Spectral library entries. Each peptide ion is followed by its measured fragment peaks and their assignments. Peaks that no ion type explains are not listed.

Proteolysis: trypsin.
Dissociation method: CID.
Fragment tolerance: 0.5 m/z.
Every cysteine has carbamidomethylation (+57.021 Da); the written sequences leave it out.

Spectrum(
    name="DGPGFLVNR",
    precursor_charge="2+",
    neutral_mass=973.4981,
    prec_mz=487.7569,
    mz=np.array([175.12,272.17,289.25,309.20,327.24,401.88,501.30,502.30,569.17,570.18,587.23,588.25,648.41,649.38,668.42,686.32,705.45,706.51]),
    h=np.array([4,3,10,8,5,100,58,10,8,2,11,3,19,4,3,5,9,2]),
    annotation=["y1","y2-NH3","y2","b4-H2O","b4","y7(2+)","y4","y4 iso1","b6-H2O","b6-H2O iso1","b6","b6 iso1","y5","y5 iso1","b7-H2O","b7","y6","y6 iso1"]
)
Confidence: very strong

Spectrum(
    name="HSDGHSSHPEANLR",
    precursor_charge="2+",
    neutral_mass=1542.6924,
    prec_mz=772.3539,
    mz=np.array([340.29,397.32,473.31,474.28,506.20,516.25,534.23,535.22,585.27,602.68,621.34,681.41,690.39,695.02,699.42,700.46,817.48,827.40,828.34,836.53,837.51,845.35,846.42,905.52,923.54,924.55,993.60,1010.53,1011.51,1071.53,1147.66,1186.61,1204.67,1205.71,1319.67]),
    h=np.array([8,7,42,8,17,9,15,6,15,37,13,10,17,30,100,13,5,24,13,35,14,31,8,5,39,15,5,45,19,9,6,7,27,17,15]),
    annotation=["b3","b4","y4","y4 iso1","a5 or y9(2+)","b5-H2O","b5","b5 iso1","y5-NH3","y11(2+)","b6","y6-H2O","b7-H2O","y13-H2O(2+)","y6","y6 iso1","a8","b8-H2O","b8-H2O iso1","y7","y7 iso1","b8","b8 iso1","y8-H2O","y8","y8 iso1","y9-NH3","y9","y9 iso1","b10","y10","y11-H2O","y11","y11 iso1","y12"]
)
Confidence: very strong

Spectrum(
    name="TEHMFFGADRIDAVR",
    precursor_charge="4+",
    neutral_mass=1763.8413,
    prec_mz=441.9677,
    mz=np.array([458.46,486.94,512.50,560.45,628.28,634.04,646.21,647.33]),
    h=np.array([15,100,5,26,2,3,8,2]),
    annotation=["y8(2+)","y9(2+)","y13(3+)","y10(2+)","b5-H2O","y11(2+)","b5","b5 iso1"]
)
Confidence: very strong

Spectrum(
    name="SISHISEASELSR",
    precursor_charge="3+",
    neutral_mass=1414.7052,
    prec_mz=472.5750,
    mz=np.array([173.12,175.12,201.07,260.23,262.12,288.21,296.25,331.63,504.28,505.33,512.33,521.32,538.31,568.89,573.33,577.89,591.29,592.24,599.41,608.45,625.22,626.37,644.30,662.31,754.39,755.42,825.30,912.46]),
    h=np.array([20,11,12,7,22,7,16,6,41,9,31,21,9,13,8,17,48,12,74,100,20,5,5,14,14,5,20,5]),
    annotation=["a2","y1","b2","a3","y2","b3","y5(2+)","y6(2+)","y4","y4 iso1","b10-H2O(2+)","b10(2+)","b5","b11-H2O(2+)","y5-H2O","b11(2+)","y5","y5 iso1","y11-H2O(2+)","y11(2+)","b6","b6 iso1","y6-H2O","y6","b7","b7 iso1","b8","b9"]
)
Confidence: very strong